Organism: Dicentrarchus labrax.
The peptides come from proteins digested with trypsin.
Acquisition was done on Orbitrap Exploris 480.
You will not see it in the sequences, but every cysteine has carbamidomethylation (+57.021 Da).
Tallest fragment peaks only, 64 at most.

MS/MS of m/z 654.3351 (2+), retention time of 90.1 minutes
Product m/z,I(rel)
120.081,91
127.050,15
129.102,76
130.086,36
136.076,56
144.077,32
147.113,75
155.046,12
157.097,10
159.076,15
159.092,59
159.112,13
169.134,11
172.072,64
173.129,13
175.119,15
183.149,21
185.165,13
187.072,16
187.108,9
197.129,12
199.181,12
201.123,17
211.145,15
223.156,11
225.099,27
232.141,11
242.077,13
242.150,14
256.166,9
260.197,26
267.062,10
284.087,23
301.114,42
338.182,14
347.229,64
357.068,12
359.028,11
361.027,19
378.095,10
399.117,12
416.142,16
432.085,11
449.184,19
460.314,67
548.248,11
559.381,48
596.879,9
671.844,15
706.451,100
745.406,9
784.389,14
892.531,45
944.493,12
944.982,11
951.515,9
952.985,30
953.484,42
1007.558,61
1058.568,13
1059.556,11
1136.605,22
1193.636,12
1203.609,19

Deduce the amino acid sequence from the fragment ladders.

The neutral mass of the precursor (m/z 654.3351, 2+) is 1306.656 Da.

y series read C-terminus first; origin at water plus a proton (19.018):
y1 147.113: +128.095 = K
y2 260.197: +113.084 = L/I
y3 347.229: +87.032 = S
y4 460.314: +113.085 = L/I
y5 559.381: +99.067 = V
y6 706.451: +147.070 = F
y7 892.531: +186.080 = W
y8 1007.558: +115.027 = D
y9 1136.605: +129.047 = E
Going from the last y ion to the whole peptide (MH+): 171.06 = a gap consistent with G + N

Reading the b ions from the N-terminus, with a proton (1.007) as the start:
b2 172.072: +171.065 = a gap consistent with G + N
b3 301.114: +129.042 = E
b4 416.142: +115.028 = D

Putting the steps together: [gap 171.065]EDWFVLSLK. This is not a full sequence. Each L may be isoleucine.

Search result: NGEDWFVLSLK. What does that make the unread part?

NG weighs 171.064, for the gap of 171.065.
The whole peptide comes to 1306.656 Da, against 1306.656 measured.

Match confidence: near certain, 99%
Assignments: 147.113 -> y1; 260.197 -> y2; 347.229 -> y3; 460.314 -> y4; 559.381 -> y5; 706.451 -> y6; 892.531 -> y7; 1007.558 -> y8; 1136.605 -> y9; 172.072 -> b2; 301.114 -> b3; 416.142 -> b4; 129.102 -> y1-H2O; 130.086 -> y1-NH3; 155.046 -> b2-NH3; 284.087 -> b3-NH3; 399.117 -> b4-NH3; 144.077 -> a2; 159.076 -> GE-CO internal; 173.129 -> LS-CO internal; 187.072 -> GE internal; 201.123 -> LS internal; 449.184 -> DWF internal; 548.248 -> DWFV internal; 120.081 -> imm F; 159.092 -> imm W